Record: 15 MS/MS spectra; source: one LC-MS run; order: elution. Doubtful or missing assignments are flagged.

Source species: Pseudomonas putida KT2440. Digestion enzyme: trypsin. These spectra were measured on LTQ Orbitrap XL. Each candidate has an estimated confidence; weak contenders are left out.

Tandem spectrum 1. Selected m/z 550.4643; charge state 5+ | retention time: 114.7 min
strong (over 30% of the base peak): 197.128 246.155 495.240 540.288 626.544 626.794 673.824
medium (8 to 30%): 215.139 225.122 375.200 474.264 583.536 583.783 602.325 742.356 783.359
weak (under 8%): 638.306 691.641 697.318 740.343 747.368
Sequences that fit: {"ELGDLKENAEYHAAREEQGMVEAR at M+3": "highly likely"}
Neutral mass: 2747.285 Da (M+3 peak)
Annotation: 673.824 -> y12^2+ | 246.155 -> y2 | 495.240 -> y13^3+ | 742.356 -> y13^2+ | 225.122 -> b2-H2O | 375.200 -> y3 | 215.139 -> a2 | 474.264 -> y4 | 697.318 -> y18^3+ | 638.306 -> y11^2+

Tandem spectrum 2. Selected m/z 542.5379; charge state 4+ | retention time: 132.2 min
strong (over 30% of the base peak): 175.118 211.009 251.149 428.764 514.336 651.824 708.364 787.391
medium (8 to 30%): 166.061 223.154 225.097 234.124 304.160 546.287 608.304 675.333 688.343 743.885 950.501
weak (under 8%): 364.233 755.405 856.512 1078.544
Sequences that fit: {"LHLTQSALSHQFKELEER at M+1": "almost certain"}
Neutral mass: 2166.122 Da (M+1 peak)
Annotation: 251.149 -> b2 | 651.824 -> y10^2+ | 708.364 -> y11^2+ | 175.118 -> y1 | 787.391 -> y13^2+ | 304.160 -> y2 | 675.333 -> y5 | 608.304 -> y9^2+ | 546.287 -> y4 | 743.885 -> y12^2+ | 950.501 -> y7 | 223.154 -> a2 | 225.097 -> int SH | 364.233 -> b3 | 1078.544 -> y8

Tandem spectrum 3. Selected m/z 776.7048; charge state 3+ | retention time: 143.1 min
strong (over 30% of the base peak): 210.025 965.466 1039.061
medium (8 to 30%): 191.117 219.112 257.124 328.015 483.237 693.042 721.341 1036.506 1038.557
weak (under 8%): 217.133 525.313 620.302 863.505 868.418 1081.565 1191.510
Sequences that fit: {"GAQVSYN(deam)GQAVDVAPFTSGETAR at M+2": "highly likely"}
Neutral mass: 2327.093 Da (M+2 peak)
Annotation: 965.466 -> y9 | 257.124 -> b3 | 721.341 -> y7 | 483.237 -> y9^2+ | 1036.506 -> y10 | 620.302 -> y6 | 868.418 -> y8 | 1191.510 -> b12

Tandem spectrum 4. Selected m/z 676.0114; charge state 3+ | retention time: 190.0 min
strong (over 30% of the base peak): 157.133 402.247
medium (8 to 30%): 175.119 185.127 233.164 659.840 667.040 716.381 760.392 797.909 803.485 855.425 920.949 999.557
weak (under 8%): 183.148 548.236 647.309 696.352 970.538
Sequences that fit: {"LAMDYLGLDDDPRLYVR at M+1": "highly likely"}
Neutral mass: 2025.012 Da (M+1 peak)
Annotation: 402.247 -> y6^2+ | 157.133 -> a2 | 659.840 -> y11^2+ | 185.127 -> b2 | 716.381 -> y12^2+ | 803.485 -> y6 | 175.119 -> y1 | 920.949 -> y15^2+ | 855.425 -> y14^2+ | 797.909 -> y13^2+

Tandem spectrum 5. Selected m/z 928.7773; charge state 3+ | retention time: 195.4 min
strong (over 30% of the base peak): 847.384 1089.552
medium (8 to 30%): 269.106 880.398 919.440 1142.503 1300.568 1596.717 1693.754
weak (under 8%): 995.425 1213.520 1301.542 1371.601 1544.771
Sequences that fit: {"HMTAKPFYLPPQASAFDAAMAMTER at M+2": "highly likely"}
Neutral mass: 2783.310 Da (M+2 peak)
Annotation: 847.384 -> y16^2+ | 1089.552 -> b9 | 1596.717 -> y15 | 269.106 -> b2 | 1693.754 -> y16 | 1300.568 -> y12 | 1142.503 -> y10 | 880.398 -> y8 | 995.425 -> y9 | 1213.520 -> y11 | 1371.601 -> y13

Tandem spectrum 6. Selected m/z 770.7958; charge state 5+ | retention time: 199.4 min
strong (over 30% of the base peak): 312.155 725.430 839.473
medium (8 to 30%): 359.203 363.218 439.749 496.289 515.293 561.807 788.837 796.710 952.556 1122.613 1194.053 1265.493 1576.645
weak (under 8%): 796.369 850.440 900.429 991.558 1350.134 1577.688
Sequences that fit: {"HGNKGVVSVIMPVEDMPHDAN(deam)GTPVDVVLNPLGVPSR at M+2": "highly likely"}
Neutral mass: 3848.943 Da (M+2 peak)
Annotation: 725.430 -> y7 | 312.155 -> int PVD | 839.473 -> y8 | 952.556 -> y9 | 359.203 -> y3 | 515.293 -> y5 | 561.807 -> b11^2+ | 496.289 -> b10^2+ | 1122.613 -> b11 | 363.218 -> y7^2+ | 796.710 -> b23^3+ isotope | 1194.053 -> b23^2+ | 439.749 -> b9^2+ | 796.369 -> b23^3+

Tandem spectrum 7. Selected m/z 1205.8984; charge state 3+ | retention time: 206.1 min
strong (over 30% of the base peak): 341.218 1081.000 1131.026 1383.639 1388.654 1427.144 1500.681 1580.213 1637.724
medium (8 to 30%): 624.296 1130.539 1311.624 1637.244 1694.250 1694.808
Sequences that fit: {"NLLDGTFSGSSFQVGANSNESISFGMKDVSATSMK at M+2": "more likely than not", "NLLDGTFSGSSFQVGANSNESISFGMKDVSATAM(ox)K at M+2": "less likely"}
Neutral mass: 3614.673 Da (M+2 peak)
Annotation (first sequence): 1081.000 -> y21^2+ | 1427.144 -> y28^2+ | 1388.654 -> y13 | 341.218 -> b3 | 1383.639 -> y27^2+ | 1500.681 -> y29^2+ | 1637.244 -> y32^2+ | 1130.539 -> y22^2+ | 1311.624 -> y25^2+ | 624.296 -> y6

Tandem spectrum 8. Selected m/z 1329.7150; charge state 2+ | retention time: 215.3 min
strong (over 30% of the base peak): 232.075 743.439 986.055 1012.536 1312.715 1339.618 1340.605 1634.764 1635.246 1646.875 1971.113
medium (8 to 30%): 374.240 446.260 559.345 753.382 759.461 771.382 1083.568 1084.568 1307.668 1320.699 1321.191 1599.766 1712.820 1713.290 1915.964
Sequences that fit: {"STELAGEPIVQILSHAPGN(deam)GQAIGGLK": "about even"}
Neutral mass: 2657.415 Da
Annotation: 743.439 -> y8 | 1012.536 -> y11 | 1971.113 -> y20 | 986.055 -> y20^2+ | 1646.875 -> b16 | 1321.191 -> precursor-NH3^2+ | 1915.964 -> b19 | 374.240 -> y4 | 1083.568 -> y12 | 1307.668 -> y14 | 1320.699 -> precursor-H2O^2+

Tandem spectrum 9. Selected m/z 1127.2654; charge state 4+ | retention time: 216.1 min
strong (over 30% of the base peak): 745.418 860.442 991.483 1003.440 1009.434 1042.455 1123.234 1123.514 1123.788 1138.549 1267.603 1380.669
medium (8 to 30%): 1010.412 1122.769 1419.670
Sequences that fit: {"HNFDGGHAVFELADGGHHDHMVNVDTSEVIEFMDAEIEKR at M+1": "about even"}
Neutral mass: 4505.032 Da (M+1 peak)
Annotation: 1267.603 -> y10 | 1138.549 -> y9 | 1009.434 -> b28^3+ | 1042.455 -> b29^3+ | 1380.669 -> y11 | 745.418 -> y6 | 991.483 -> y8 | 860.442 -> y7 | 1122.769 -> precursor-NH3^4+

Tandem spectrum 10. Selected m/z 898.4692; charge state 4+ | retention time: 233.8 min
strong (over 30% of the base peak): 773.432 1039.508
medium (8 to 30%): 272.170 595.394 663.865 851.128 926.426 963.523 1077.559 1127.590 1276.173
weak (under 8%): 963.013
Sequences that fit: {"KFTDETFGLPTVTDILQELDKPGRDPRPEFK at M+1": "about even"}
Neutral mass: 3589.848 Da (M+1 peak)
Annotation: 773.432 -> y6 | 1039.508 -> b9 | 926.426 -> b8 | 851.128 -> y22^3+ | 1276.173 -> y22^2+ | 1127.590 -> y19^2+ | 663.865 -> y11^2+ | 963.523 -> y16^2+ isotope | 963.013 -> y16^2+

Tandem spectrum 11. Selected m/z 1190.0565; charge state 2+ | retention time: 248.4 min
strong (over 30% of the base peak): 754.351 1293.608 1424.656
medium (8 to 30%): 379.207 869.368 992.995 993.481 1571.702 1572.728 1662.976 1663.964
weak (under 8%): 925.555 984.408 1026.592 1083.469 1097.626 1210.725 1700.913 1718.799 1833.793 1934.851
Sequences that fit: {"GVVSTTDFFMPIVDDPYDFGR at M+1": "almost certain"}
Neutral mass: 2378.098 Da (M+1 peak)
Annotation: 1293.608 -> y11 | 754.351 -> y6 | 1424.656 -> y12 | 1571.702 -> y13 | 379.207 -> y3 | 869.368 -> y7 | 984.408 -> y8 | 1718.799 -> y14 | 1833.793 -> y15 | 1083.469 -> y9 | 1934.851 -> y16

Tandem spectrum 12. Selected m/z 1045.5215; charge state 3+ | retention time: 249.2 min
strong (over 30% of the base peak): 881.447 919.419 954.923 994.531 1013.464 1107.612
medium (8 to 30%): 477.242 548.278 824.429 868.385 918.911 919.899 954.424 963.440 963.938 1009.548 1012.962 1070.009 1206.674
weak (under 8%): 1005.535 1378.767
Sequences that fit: {"FWVAEHHNMDGIASSATAVLIGYLAGGTSR at M+3": "highly likely", "FWVAEHHN(deam)MDGIASSATAVLIGYLAGGTSR at M+2": "less likely"}
Neutral mass: 3133.543 Da (M+3 peak)
Annotation (first sequence): 881.447 -> y9 | 994.531 -> y10 | 954.923 -> b18-NH3^2+ | 1107.612 -> y11 | 1013.464 -> b19^2+ isotope | 919.419 -> b17-H2O^2+ isotope | 954.424 -> b18-H2O^2+ | 824.429 -> y8 | 963.938 -> b18^2+ isotope | 1206.674 -> y12 | 918.911 -> b17-H2O^2+ | 548.278 -> y6 | 477.242 -> y5 | 1012.962 -> b19^2+ | 963.440 -> b18^2+ | 868.385 -> b16-H2O^2+ | 1378.767 -> y14

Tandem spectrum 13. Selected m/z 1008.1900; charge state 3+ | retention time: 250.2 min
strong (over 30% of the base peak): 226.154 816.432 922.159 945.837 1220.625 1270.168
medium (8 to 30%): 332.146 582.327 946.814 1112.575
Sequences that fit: {"ADAPKVTDEELAELIREIPDWNIEVR at M+1": "about even"}
Neutral mass: 3021.548 Da (M+1 peak)
Annotation: 1220.625 -> y20^2+ | 922.159 -> y23^3+ | 1270.168 -> y21^2+ | 226.154 -> int PK | 945.837 -> y24^3+ | 816.432 -> y6 | 1112.575 -> y18^2+ | 582.327 -> b6

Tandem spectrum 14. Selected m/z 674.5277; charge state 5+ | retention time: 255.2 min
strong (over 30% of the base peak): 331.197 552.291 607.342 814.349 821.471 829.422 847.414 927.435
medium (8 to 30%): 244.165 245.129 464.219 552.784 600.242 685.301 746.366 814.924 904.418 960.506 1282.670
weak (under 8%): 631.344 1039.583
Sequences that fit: {"GHGFSAQELLGGDPAMAAPFMGGEFATIYLSPK at M+1": "highly likely"}
Neutral mass: 3367.602 Da (M+1 peak)
Annotation: 814.349 -> b8 | 607.342 -> y5 | 829.422 -> y15^2+ | 927.435 -> b9 | 821.471 -> y7 | 331.197 -> y3 | 904.418 -> b19^2+ | 685.301 -> b7 | 245.129 -> int PF | 244.165 -> y2 | 1282.670 -> y12 | 464.219 -> b9^2+ | 1039.583 -> y9

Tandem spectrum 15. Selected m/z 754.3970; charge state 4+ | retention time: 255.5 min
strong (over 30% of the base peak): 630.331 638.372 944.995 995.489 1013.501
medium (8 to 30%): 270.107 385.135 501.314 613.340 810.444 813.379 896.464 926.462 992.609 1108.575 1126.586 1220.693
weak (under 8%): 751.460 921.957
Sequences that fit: {"YAAAGHELLSLPGDN(deam)GQVDLGALLHALAAR": "more likely than not", "YAAAGHELLSLPGDNGQ(deam)VDLGALLHALAAR": "less likely"}
Neutral mass: 3013.559 Da
Annotation (first sequence): 944.995 -> y19^2+ | 630.331 -> y19^3+ | 995.489 -> b10-H2O | 1013.501 -> b10 | 638.372 -> y6 | 1108.575 -> b11-H2O | 385.135 -> int PGDN(deam) | 926.462 -> b9 | 501.314 -> y5 | 896.464 -> y18^2+ | 1126.586 -> b11 | 992.609 -> y10 | 810.444 -> y16^2+ | 1220.693 -> y12 | 813.379 -> b8 | 270.107 -> int PGD | 751.460 -> y7